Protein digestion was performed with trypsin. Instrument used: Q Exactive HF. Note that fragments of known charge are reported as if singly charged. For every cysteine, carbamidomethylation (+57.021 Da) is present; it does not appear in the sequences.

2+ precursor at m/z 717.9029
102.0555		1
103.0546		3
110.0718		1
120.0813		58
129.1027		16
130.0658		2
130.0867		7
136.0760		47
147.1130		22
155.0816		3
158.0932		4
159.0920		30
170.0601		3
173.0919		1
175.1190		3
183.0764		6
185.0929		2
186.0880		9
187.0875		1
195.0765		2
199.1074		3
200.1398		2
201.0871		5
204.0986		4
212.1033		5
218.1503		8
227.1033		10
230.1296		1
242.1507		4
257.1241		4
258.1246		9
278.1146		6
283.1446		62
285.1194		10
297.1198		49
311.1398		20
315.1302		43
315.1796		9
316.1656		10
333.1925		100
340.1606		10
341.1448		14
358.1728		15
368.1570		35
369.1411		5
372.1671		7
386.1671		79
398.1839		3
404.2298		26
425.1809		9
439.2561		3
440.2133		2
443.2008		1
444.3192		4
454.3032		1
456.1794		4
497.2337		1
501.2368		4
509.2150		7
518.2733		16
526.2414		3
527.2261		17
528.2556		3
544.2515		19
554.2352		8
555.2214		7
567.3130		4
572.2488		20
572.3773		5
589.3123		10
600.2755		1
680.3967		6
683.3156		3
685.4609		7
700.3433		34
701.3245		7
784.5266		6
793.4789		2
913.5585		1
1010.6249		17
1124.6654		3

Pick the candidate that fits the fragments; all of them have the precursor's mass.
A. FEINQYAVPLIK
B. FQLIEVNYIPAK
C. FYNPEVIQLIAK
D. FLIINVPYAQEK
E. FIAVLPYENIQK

The answer is FYNPEVIQLIAK, option C.

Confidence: confident
Fragment matches: 147.1130 (y1), 218.1503 (y2), 444.3192 (y4), 572.3773 (y5), 685.4609 (y6), 784.5266 (y7), 1010.6249 (y9), 1124.6654 (y10), 311.1398 (b2), 425.1809 (b3), 129.1027 (y1-H2O), 130.0867 (y1-NH3), 200.1398 (y2-H2O), 283.1446 (a2), 341.1448 (internal-NPE), 439.2561 (internal-PEVI), 440.2133 (internal-NPEV), 454.3032 (internal-VIQL), 567.3130 (internal-PEVIQ), 680.3967 (internal-PEVIQL), 102.0555 (imm. E), 120.0813 (imm. F), 136.0760 (imm. Y)